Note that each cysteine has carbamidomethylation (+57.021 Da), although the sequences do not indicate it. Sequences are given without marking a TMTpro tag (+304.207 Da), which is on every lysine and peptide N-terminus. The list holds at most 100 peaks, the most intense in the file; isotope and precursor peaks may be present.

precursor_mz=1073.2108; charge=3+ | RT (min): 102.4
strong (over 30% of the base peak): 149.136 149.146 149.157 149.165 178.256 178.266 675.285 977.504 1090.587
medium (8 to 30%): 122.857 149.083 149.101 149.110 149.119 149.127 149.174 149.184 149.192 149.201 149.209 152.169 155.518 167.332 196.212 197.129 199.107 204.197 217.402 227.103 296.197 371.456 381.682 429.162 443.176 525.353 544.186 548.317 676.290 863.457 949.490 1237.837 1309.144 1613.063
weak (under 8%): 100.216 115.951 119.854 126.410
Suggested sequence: GWVSENIPVVITTEPTEDATVPESDDL, 0.60
Matched peaks:
b2: 548.317
y6: 675.285
y6 M+1: 676.290
b5: 863.457
b6: 977.504
b7: 1090.587

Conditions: The sample was obtained from Mus musculus. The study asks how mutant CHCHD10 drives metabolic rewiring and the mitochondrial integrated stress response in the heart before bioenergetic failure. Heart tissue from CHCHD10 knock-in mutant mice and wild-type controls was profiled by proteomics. Recorded for this sample: material: heart. The enzyme used for digestion was trypsin. Peptides were fragmented with HCD and the spectra were recorded on Orbitrap Fusion Lumos.